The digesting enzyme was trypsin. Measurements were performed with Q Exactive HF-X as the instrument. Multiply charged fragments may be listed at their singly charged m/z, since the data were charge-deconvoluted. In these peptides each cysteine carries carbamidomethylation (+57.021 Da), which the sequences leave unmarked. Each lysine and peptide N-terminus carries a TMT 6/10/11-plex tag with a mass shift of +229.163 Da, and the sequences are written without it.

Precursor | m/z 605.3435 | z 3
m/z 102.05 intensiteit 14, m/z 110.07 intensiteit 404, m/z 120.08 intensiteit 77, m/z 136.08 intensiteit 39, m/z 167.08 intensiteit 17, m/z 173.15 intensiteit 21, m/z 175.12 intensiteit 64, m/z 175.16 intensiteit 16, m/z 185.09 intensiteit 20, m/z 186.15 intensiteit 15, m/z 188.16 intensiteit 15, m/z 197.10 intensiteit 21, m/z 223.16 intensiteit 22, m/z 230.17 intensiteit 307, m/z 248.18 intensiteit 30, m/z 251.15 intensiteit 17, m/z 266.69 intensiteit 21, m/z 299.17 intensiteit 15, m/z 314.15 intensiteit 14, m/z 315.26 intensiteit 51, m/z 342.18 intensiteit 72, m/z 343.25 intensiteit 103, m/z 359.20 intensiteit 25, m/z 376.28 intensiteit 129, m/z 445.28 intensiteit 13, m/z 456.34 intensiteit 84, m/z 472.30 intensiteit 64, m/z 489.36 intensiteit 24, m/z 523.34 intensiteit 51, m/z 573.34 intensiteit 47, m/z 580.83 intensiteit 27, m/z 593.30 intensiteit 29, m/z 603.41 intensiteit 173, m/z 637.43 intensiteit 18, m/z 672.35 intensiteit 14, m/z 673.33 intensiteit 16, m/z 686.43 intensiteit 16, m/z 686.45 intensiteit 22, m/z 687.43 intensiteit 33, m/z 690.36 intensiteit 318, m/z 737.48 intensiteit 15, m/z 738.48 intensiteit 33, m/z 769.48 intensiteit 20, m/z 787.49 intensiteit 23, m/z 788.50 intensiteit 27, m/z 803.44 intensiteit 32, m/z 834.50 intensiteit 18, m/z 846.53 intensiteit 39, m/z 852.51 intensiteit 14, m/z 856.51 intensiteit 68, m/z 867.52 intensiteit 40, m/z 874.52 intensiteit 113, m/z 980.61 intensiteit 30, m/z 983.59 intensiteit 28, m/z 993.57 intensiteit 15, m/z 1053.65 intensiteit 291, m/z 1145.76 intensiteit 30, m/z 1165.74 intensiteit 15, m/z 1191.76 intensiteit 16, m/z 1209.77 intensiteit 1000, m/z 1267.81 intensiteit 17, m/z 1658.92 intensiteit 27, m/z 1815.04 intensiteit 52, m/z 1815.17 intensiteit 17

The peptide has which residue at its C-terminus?
R, arginine.

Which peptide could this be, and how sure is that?
LLFPSSHLPSFPSR [very strong, 99%]

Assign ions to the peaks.
175.12 y1; 359.20 y3; 593.30 y5; 690.36 y6; 803.44 y7; 343.25 b1; 456.34 b2; 603.41 b3; 787.49 b5; 874.52 b6; 342.18 y3-NH3; 672.35 y6-H2O; 673.33 y6-NH3; 769.48 b5-H2O; 856.51 b6-H2O; 993.57 b7-H2O; 315.26 a1; 846.53 a6; 110.07 imm H; 120.08 imm F; 230.17 intact tag